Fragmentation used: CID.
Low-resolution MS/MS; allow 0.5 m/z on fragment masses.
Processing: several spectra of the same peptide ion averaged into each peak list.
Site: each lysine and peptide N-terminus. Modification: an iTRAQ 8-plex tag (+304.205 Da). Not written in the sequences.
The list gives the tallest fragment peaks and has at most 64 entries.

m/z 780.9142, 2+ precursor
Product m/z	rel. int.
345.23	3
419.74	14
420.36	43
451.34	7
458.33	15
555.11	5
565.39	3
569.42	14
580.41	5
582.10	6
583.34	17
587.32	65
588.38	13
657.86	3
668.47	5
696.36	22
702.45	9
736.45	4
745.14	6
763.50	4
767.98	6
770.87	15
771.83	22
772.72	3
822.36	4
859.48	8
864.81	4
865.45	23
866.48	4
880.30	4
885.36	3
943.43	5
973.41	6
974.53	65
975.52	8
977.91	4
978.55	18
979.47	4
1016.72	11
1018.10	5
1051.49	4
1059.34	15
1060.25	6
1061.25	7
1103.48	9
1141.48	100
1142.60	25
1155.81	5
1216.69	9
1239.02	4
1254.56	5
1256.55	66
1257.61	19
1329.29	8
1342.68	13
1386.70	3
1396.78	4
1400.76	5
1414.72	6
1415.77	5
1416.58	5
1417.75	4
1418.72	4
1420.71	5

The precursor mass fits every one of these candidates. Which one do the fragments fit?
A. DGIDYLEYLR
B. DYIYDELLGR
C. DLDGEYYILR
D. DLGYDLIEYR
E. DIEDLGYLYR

B; DYIYDELLGR. The number of matched b and y ions is 5 for A, 16 for B, 3 for C, 4 for D and 4 for E.

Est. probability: 0.99
Fragment annotation: y3 = 345.23; b1 = 420.36; y4 = 458.33; b2-H2O = 565.39; y5-H2O = 569.42; b2 = 583.34; y5 = 587.32; y5 iso1 = 588.38; a3 = 668.47; b3 = 696.36; y6 = 702.45; p-H2O^2 = 771.83; b4 = 859.48; y7 = 865.45; y7 iso1 = 866.48; b5 = 974.53; b5 iso1 = 975.52; y8 = 978.55; y8 iso1 = 979.47; b6 = 1103.48; y9 = 1141.48; y9 iso1 = 1142.60; b7 = 1216.69; b9 = 1386.70